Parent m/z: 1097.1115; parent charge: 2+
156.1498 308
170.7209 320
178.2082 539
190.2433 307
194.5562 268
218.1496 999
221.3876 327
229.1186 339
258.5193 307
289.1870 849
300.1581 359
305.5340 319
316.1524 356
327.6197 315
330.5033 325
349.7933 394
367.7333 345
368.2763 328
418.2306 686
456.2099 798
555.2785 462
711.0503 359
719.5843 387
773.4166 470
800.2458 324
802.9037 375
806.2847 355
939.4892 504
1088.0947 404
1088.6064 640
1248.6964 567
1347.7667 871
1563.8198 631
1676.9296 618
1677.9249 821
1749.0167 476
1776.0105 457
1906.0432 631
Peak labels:
218.15 y2
1347.77 b12
289.19 y3
1677.92 b15+i
456.21 b4
418.23 y4
1088.61 precursor-NH3^2
1563.82 b14
1676.93 b15
1248.70 b11
939.49 b8
773.42 b14-H2O^2
555.28 b5
1776.01 b16
1088.09 precursor-H2O^2
300.16 internal-VEA
316.15 internal-VSE
229.12 internal-VE
Leading candidate: (+42.01)-EGLNVEVRPVIVSELVEAAK, probability 0.85
Chemical formula: C97H165N25O32; Precursor mass error: +1.5 ppm; Share of listed intensity explained: 60%; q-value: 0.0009; Protein's organism: Flavobacterium johnsoniae; Residues whose order the peaks leave open: E1-N4, E6-R8, P9-I11, S13-E14, A19-K20

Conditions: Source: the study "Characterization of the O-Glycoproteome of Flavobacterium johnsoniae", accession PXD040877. The sample under study is from Flavobacterium johnsoniae UW101. Conditions of this sample: strain: UW101; extract: SDS-PAGE gel bands, trypsin digest. Enzyme: trypsin. Mass spectrometer: Orbitrap Fusion Lumos.